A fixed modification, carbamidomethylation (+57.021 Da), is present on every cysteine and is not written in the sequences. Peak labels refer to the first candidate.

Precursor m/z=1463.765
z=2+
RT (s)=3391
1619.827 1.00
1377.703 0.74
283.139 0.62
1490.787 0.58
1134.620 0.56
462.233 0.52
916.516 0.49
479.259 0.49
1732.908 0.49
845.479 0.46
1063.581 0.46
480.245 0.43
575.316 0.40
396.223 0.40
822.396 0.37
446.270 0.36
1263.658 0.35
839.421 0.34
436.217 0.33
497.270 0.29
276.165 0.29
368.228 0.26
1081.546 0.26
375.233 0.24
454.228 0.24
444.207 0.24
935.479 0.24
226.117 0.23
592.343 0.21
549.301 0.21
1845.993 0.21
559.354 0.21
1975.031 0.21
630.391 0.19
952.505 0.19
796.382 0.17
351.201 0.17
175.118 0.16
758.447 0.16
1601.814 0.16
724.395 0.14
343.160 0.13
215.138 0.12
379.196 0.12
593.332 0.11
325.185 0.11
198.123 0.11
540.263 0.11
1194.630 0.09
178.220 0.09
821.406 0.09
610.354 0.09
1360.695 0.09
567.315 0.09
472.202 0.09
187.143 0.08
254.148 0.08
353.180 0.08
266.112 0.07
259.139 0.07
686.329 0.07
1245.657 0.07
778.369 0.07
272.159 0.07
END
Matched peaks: 175.118 [y_1 +R], 276.165 [y_2 +T], 375.233 [y_3 +V], 446.270 [y_4 +A], 559.354 [y_5 +L], 630.391 [y_6 +A], 758.447 [y_7 +Q], 845.479 [y_8 +S], 916.516 [y_9 +A], 1063.581 [y_10 +F], 1134.620 [y_11 +A], 1263.658 [y_12 +E], 1377.703 [y_13 +N], 1490.787 [y_14 +L], 1619.827 [y_15 +E], 1732.908 [y_16 +I], 1845.993 [y_17 +L], 1975.031 [y_18 +E], 226.117 [b_2 +[Delta:H(2)C(2)]-QA], 283.139 [b_3 +G], 396.223 [b_4 +L], 497.270 [b_5 +T], 610.354 [b_6 +L], 724.395 [b_7 +N], 839.421 [b_8 +D], 952.505 [b_9 +I], 1081.546 [b_10 +E], 1194.630 [b_11 +L], 259.139 [y_2-NH3], 1245.657 [y_12-H2O], 1601.814 [y_15-H2O], 266.112 [b_3-NH3], 379.196 [b_4-NH3], 479.259 [b_5-H2O], 480.245 [b_5-NH3], 592.343 [b_6-H2O], 593.332 [b_6-NH3], 821.406 [b_8-H2O], 822.396 [b_8-NH3], 935.479 [b_9-NH3], 198.123 [a_2], 368.228 [a_4], 187.143 [internal-LT-CO], 215.138 [internal-LT], 254.148 [internal-GLT-H2O], 272.159 [internal-GLT], 343.160 [internal-LND], 444.207 [internal-TLND], 472.202 [internal-NDIE]
Best match: [Delta:H(2)C(2)]-QAGLTLNDIELIELNEAFASQALAVTR
Reliability: 90%
Modifications: an acetaldehyde adduct on the N-terminus
Matched intensity: 83%
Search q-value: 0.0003
Organism: Flavobacterium johnsoniae
Order taken from the database: Q1-A2

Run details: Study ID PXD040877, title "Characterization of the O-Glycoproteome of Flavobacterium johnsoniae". The biological source of the sample is Flavobacterium johnsoniae UW101. The sample: strain: UW101; material: soluble fraction; extract: SDS-PAGE gel bands, trypsin digest. The protease here was trypsin. Instrument for these spectra: Orbitrap Fusion Lumos.